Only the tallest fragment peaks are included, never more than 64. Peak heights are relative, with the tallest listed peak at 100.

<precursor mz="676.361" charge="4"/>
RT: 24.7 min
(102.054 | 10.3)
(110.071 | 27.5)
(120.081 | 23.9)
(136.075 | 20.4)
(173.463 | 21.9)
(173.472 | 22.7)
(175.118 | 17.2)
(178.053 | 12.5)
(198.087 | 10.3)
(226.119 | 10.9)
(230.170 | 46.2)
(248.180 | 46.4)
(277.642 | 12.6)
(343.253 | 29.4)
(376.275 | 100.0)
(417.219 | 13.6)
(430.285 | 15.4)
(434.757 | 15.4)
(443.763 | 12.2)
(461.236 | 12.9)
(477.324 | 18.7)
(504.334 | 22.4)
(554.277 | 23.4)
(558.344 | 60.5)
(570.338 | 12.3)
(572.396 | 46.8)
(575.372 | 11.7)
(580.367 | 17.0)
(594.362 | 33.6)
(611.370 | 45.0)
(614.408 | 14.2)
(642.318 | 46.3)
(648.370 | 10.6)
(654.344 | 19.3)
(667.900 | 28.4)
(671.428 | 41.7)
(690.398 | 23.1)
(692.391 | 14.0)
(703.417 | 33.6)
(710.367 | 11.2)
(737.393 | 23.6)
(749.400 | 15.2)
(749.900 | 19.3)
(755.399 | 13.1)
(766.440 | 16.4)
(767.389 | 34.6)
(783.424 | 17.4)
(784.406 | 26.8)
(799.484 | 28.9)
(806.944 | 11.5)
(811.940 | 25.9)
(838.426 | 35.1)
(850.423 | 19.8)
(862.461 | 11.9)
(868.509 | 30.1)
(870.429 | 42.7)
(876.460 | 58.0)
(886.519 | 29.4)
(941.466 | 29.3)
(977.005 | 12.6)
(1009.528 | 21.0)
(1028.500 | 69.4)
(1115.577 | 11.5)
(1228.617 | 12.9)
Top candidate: (tmt)-K(tmt)PFE(cam)GLFAC(cam)GELAGGVHGANR
Match confidence: 0.70
Precursor neutral mass: 2701.415 Da
Fragment matches:
102.05 Imm-E
110.07 Imm-H
120.08 Imm-F
175.12 y1+
230.17 tag ion
277.64 y5++
417.22 y4+
554.28 y5+
594.36 b6++
667.90 b7++
703.42 b8++
710.37 y7+
767.39 y8+
783.42 b9++
811.94 b10++
838.43 y9+
876.46 b11++

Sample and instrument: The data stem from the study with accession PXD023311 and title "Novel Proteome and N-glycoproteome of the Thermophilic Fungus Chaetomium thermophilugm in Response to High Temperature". Sampled organism(s): Thermochaetoides thermophila. Conditions of this sample: strain: CGMCC 3.17990; material: mycelium; medium: CCM medium; time: 3 days growth; temperature: 30, 50 and 55 °C mixed in one TMT set; fraction: 1. The digest was prepared with trypsin. Data were collected with HCD fragmentation on Q Exactive Plus.